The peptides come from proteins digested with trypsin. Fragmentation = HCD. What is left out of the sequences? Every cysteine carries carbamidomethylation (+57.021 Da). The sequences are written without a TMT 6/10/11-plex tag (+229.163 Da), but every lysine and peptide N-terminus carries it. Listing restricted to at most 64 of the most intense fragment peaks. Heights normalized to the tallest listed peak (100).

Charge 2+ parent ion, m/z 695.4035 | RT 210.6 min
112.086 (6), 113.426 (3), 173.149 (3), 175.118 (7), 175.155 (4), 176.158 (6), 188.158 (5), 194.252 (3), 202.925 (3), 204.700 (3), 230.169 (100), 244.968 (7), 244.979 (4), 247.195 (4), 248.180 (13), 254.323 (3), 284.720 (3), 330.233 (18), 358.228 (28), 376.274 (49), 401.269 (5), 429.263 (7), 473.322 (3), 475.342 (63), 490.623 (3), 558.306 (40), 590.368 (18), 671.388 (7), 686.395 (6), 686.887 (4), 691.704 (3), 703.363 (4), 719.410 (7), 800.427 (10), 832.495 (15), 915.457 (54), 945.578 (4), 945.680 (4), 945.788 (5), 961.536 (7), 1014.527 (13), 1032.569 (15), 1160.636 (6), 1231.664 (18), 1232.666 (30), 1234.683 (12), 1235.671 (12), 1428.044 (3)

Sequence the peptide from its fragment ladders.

Given a precursor m/z of 695.4035 and a charge of 2+, the neutral mass equals 1388.792 Da.

In the y series, reading runs from the C-terminus and begins at water plus a proton (19.018):
y1 376.274: +357.256 = K(+229.16)
y2 475.342: +99.068 = V
y3 590.368: +115.026 = possibly D
y4 719.410: +129.042 = E
y5 832.495: +113.085 = L/I
y6 961.536: +129.041 = E
y7 1032.569: +71.033 = A
Spacing between the final y ion and MH+: 357.23 = Q with the terminal +229.16

b ions: N-terminus first, starting mass one proton (1.007):
b1 358.228: +357.221 = Q with the terminal +229.16
b2 429.263: +71.035 = A
b3 558.306: +129.043 = E
b4 671.388: +113.082 = L/I
b5 800.427: +129.039 = E
b6 915.457: +115.030 = possibly D
b7 1014.527: +99.070 = V
From the end of the b ladder to the whole peptide (MH+, less water): 357.26 = K(+229.16)

These singly charged ions give only part of the sequence: QAELE<115.030>VK. Each L may be isoleucine.

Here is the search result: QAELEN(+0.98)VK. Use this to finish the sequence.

115.030 = N(+0.98) (calculated 115.027)
Whole peptide: calculated 1388.792 Da, measured 1388.792.

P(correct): 99%
Annotated peaks:
376.274: y1
475.342: y2
590.368: y3
719.410: y4
832.495: y5
961.536: y6
1032.569: y7
358.228: b1
429.263: b2
558.306: b3
671.388: b4
800.427: b5
915.457: b6
1014.527: b7
330.233: a1
401.269: a2
686.395: precursor-H2O 2+
686.887: precursor-NH3 2+
230.169: whole tag